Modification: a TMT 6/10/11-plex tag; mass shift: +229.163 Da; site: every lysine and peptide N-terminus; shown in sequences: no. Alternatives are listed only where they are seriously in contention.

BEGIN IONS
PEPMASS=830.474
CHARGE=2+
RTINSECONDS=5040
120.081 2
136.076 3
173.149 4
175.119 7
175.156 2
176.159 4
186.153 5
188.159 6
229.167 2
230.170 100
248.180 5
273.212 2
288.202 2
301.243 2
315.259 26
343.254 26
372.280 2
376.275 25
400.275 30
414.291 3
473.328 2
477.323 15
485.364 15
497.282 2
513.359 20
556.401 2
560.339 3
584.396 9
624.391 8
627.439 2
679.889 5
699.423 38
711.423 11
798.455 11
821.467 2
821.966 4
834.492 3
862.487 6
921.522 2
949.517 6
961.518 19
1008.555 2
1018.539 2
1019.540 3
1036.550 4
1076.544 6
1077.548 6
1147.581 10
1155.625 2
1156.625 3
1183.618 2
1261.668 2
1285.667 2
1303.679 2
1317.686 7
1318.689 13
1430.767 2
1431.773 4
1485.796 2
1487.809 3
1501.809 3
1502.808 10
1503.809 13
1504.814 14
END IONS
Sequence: IGIADYSSFTK, 99%
Mods: only the fixed ones
Chemical formula: C71[13C]8H124N14[15N]2O22
Bond coverage: 10 of 10
Organism: Drosophila melanogaster
Neutral mass: 1658.933 Da
Labelled peaks: 376.28 is y1, 477.32 is y2, 624.39 is y3, 711.42 is y4, 798.46 is y5, 961.52 is y6, 1076.54 is y7, 1147.58 is y8, 1317.69 is y10, 343.25 is b1, 400.28 is b2, 513.36 is b3, 584.40 is b4, 699.42 is b5, 862.49 is b6, 949.52 is b7, 1036.55 is b8, 1183.62 is b9, 1018.54 is b8-H2O, 315.26 is a1, 372.28 is a2, 485.36 is a3, 556.40 is a4, 834.49 is a6, 921.52 is a7, 1008.56 is a8, 1155.63 is a9, 821.47 is parent-H2O²⁺, 120.08 is imm F, 136.08 is imm Y, 230.17 is cleaved tag, 1019.54 is b8-H2O M+1, 1077.55 is y7 M+1, 1156.63 is a9 M+1

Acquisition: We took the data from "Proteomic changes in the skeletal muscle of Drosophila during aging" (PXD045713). Sample origin: Drosophila melanogaster. The sample: run type: fraction series; strain: w1118; material: thorax (skeletal muscle), male; mixed conditions: age 1 week and 8 weeks; fraction: 6. Proteins were proteolysed with trypsin. For these measurements the instrument was Orbitrap Fusion and fragmentation was done by HCD.